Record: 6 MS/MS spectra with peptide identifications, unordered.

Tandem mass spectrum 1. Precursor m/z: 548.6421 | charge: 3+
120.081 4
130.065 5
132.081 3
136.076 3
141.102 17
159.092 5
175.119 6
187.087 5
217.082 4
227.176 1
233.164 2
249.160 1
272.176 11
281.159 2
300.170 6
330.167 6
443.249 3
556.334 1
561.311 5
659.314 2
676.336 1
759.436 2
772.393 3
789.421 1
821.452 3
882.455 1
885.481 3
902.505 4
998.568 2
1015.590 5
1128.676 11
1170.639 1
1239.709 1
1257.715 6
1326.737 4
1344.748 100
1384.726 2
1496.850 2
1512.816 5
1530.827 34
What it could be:
  LWSELLLLDETRR, 0.99
PTMs: none
Explained peaks:
m/z 175.119: y1+
m/z 561.311: y4+
m/z 281.159: y4++
m/z 676.336: y5+
m/z 789.421: y6+
m/z 902.505: y7+
m/z 1015.590: y8+
m/z 1128.676: y9+
m/z 1257.715: y10+
m/z 1344.748: y11+
m/z 1530.827: y12+
m/z 300.170: b2+
m/z 659.314: y5-NH3+
m/z 772.393: y6-NH3+
m/z 885.481: y7-NH3+
m/z 998.568: y8-NH3+
m/z 1239.709: y10-H2O+
m/z 1326.737: y11-H2O+
m/z 1512.816: y12-H2O+
m/z 272.176: a2+
m/z 217.082: int SE
m/z 227.176: int LL
m/z 330.167: int SEL
m/z 443.249: int SELL
m/z 159.092: immonium W

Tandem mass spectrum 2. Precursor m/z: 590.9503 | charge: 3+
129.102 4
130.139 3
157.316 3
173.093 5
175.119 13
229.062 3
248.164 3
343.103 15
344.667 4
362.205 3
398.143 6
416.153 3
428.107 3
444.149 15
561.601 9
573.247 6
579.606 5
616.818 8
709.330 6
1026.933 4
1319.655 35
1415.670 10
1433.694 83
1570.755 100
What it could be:
  AEHNSGTDRLEEVASR, 0.90
PTMs: none
Explained peaks:
m/z 175.119: y1+
m/z 616.818: y11++
m/z 1319.655: y12+
m/z 1433.694: y13+
m/z 1570.755: y14+
m/z 173.093: a2+

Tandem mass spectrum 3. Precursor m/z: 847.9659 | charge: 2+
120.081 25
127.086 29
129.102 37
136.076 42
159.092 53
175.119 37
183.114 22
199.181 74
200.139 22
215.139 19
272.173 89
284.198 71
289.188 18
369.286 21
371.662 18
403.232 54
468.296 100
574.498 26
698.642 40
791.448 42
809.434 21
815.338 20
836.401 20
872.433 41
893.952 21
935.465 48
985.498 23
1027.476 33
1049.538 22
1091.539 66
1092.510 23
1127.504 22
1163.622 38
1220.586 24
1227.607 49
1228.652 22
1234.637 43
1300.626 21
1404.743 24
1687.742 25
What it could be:
  LIGLANQIM(ox)EQPVPR, 0.99
PTMs: oxidation on M9
Explained peaks:
m/z 175.119: y1+
m/z 272.173: y2+
m/z 468.296: y4+
m/z 872.433: y7+
m/z 1227.607: y10+
m/z 284.198: b3+
m/z 1163.622: y10-CH4SO+
m/z 199.181: a2+

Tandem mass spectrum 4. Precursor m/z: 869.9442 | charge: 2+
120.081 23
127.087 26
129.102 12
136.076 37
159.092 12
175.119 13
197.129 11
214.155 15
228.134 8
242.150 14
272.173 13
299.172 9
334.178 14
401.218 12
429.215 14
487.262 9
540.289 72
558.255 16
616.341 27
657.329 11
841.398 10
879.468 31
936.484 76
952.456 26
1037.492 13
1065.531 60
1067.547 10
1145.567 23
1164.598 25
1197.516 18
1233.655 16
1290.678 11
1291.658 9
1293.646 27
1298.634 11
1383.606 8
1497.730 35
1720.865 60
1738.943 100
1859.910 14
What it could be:
  QLGFEVEGPLEPGNPR, 0.99
PTMs: none
Explained peaks:
m/z 175.119: y1+
m/z 272.173: y2+
m/z 540.289: y5+
m/z 879.468: y8+
m/z 936.484: y9+
m/z 1065.531: y10+
m/z 1164.598: y11+
m/z 1293.646: y12+
m/z 1497.730: y14+
m/z 242.150: b2+
m/z 299.172: b3+
m/z 429.215: b4-NH3+
m/z 558.255: b5-NH3+
m/z 657.329: b6-NH3+
m/z 214.155: a2+
m/z 120.081: immonium F

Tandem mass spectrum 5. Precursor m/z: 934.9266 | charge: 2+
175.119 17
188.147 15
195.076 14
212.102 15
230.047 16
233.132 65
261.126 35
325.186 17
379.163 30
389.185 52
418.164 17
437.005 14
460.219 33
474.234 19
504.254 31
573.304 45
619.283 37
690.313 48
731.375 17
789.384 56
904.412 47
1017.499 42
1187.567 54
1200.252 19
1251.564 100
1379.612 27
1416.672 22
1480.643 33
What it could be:
  M(ox)IQTQSM(ox)LDVADNSGAR, 0.99
PTMs: oxidation on M1 and oxidation on M7
Explained peaks:
m/z 175.119: y1+
m/z 504.254: y5+
m/z 619.283: y6+
m/z 690.313: y7+
m/z 789.384: y8+
m/z 904.412: y9+
m/z 1017.499: y10+
m/z 1251.564: y12+
m/z 1379.612: y13+
m/z 1480.643: y14+
m/z 261.126: b2+
m/z 389.185: b3+
m/z 1187.567: y12-CH4SO+
m/z 1416.672: y14-CH4SO+
m/z 325.186: b3-CH4SO+
m/z 233.132: a2+

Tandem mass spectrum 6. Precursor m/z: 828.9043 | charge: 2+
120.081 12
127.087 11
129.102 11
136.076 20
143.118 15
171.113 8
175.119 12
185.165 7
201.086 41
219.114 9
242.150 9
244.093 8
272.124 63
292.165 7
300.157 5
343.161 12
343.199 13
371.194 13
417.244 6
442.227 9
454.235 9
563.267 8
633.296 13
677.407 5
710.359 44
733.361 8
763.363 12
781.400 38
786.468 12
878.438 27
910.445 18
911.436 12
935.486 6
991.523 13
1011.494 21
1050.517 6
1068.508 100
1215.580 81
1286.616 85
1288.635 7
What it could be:
  AEAVAFGTEAPYFQR, 0.99
PTMs: none
Explained peaks:
m/z 175.119: y1+
m/z 710.359: y5+
m/z 781.400: y6+
m/z 910.445: y7+
m/z 1011.494: y8+
m/z 1068.508: y9+
m/z 1215.580: y10+
m/z 1286.616: y11+
m/z 201.086: b2+
m/z 272.124: b3+
m/z 371.194: b4+
m/z 442.227: b5+
m/z 1050.517: y9-H2O+
m/z 343.199: a4+
m/z 143.118: int AV-CO
m/z 171.113: int AV
m/z 219.114: int AF
m/z 242.150: int AVA
m/z 300.157: int EAV
m/z 120.081: immonium F
m/z 136.076: immonium Y

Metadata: Taxon: Pseudomonas aeruginosa BWHPSA046. Digestion was done with trypsin. The peptides were measured on Q Exactive Plus. Note that fragments of known charge are reported as if singly charged.